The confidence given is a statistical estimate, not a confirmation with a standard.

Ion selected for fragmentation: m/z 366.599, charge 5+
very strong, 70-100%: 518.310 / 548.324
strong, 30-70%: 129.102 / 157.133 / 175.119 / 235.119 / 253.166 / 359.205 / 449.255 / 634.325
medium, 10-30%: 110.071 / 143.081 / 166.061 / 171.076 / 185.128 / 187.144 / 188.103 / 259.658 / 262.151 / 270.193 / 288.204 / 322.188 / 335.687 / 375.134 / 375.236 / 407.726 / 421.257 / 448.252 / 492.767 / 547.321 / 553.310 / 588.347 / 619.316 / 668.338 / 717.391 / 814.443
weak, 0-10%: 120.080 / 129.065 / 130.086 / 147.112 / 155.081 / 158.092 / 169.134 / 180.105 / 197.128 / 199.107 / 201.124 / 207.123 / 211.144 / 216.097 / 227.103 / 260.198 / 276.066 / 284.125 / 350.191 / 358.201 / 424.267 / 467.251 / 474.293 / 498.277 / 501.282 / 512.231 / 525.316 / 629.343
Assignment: LRPGEIDPHPETKPSR (prob. 0.99)
Molecular formula: C79H129N25O25
Bonds covered: 10 of 15
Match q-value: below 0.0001
Source protein: Myb family DNA-binding domain-containing protein (TGME49_275480, S8GDA5)
Organism: Toxoplasma gondii
Precursor neutral mass: 1827.959 Da
Peak assignments: 359.21 = y3, 253.17 = b2-NH3, 175.12 = y1, 110.07 = imm. H, 814.44 = y7, 553.31 = b5, 407.73 = y7++, 262.15 = y2, 588.35 = y5, 270.19 = b2, 717.39 = y6, 284.13 = PGE internal, 424.27 = b4, 525.32 = a5, 350.19 = y9+++, 180.11 = y3++, 158.09 = y1-NH3, 467.25 = y8-H2O++

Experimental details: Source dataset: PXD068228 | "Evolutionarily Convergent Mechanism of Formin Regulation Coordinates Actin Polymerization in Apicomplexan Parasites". The sample was taken from Toxoplasma gondii ME49. Sample details: strain: ME49; extract: in-gel tryptic digest. For digestion, trypsin was used. These spectra were measured on Orbitrap Eclipse.